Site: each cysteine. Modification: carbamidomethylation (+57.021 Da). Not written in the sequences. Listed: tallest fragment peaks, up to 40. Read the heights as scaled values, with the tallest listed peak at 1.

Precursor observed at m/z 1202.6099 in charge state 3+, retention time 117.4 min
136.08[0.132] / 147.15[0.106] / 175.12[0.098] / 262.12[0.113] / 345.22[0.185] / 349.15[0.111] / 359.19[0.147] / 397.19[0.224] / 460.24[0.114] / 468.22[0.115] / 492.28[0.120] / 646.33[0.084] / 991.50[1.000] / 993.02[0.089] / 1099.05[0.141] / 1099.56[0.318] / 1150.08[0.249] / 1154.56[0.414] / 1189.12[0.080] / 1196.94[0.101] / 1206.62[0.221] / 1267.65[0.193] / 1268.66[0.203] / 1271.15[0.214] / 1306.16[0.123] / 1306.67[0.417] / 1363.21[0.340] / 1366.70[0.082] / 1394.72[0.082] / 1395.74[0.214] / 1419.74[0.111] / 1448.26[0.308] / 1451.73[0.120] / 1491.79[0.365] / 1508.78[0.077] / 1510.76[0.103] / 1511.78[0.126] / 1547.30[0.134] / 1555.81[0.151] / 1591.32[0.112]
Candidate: FGGYAQSGLLAEITPDKAFQ(deam)DKLYPFTWDAVR
Match probability: 0.40
Not ruled out: n/a
Observed mass: 3604.808 Da
Labelled peaks: 136.08: immonium Y, 175.12: y1, 262.12: b3, 345.22: y3, 349.15: int GGYA, 460.24: y4, 646.33: y5, 991.50: y8, 1099.56: y18++, 1150.08: y19++, 1154.56: y9, 1196.94: prec-NH3+++, 1206.62: y20++, 1267.65: y10, 1268.66: y10 13C, 1271.15: y21++, 1306.67: y22++, 1363.21: y23++, 1395.74: y11, 1419.74: y24++, 1448.26: y25++, 1491.79: y26++, 1510.76: y12, 1511.78: y12 13C, 1547.30: y27-NH3++, 1555.81: y27++, 1591.32: y28++

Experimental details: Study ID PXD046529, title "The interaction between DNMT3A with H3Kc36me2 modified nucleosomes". The biological source of the sample is Homo sapiens. DNMT3A1(1-427):H3Kc36me2 nucleosome complex cross-linked with EDC/sulfo-NHS, high-MW SDS-PAGE bands excised, trypsin digested, StageTip desalted; EASY-Spray 50 cm C18 nanoLC, Orbitrap Fusion Lumos, DDA, HCD, high/high acquisition. The sample: material: recombinant DNMT3A1 (1-427) in complex with H3Kc36me2 nucleosomes; treatment: EDC/sulfo-NHS cross-linking; extract: gel bands above DNMT3A1 1-427, tryptic digest. Digested with trypsin. Data acquired on Orbitrap Fusion Lumos.